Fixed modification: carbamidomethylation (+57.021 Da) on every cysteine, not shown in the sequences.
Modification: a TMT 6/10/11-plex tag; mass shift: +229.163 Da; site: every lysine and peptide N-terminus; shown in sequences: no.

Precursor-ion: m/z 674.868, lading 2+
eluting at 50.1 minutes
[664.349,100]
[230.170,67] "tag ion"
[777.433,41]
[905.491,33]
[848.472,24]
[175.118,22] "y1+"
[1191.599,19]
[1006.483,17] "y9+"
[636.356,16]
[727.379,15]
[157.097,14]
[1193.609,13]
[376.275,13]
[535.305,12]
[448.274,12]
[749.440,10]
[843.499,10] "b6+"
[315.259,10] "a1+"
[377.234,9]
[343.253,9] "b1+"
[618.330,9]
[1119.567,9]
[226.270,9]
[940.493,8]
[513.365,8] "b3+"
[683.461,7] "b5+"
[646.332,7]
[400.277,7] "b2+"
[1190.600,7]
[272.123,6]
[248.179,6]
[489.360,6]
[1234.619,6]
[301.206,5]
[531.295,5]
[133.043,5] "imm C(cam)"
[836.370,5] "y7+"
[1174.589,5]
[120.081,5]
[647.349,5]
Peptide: IGILGCMAER - secure
PTMs: only the fixed ones
Elemental formula: C54[13C]4H102N15[15N]O16S2
Theoretical neutral mass: 1347.7206 Da
Bond coverage: 6 of 9
Protein match: Mitochondrial tRNA methylthiotransferase CDK5RAP1 (CDK5RAP1, Q96SZ6)
Protein's organism: Homo sapiens
Stretches of unproven order: L4-G5, M7-E9

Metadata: The sample was obtained from Homo sapiens. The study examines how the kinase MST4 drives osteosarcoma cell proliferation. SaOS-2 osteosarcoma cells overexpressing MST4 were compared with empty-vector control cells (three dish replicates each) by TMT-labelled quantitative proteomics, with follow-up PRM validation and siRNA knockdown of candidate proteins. Enzyme: trypsin. Note that the data were acquired on Orbitrap Fusion with HCD fragmentation.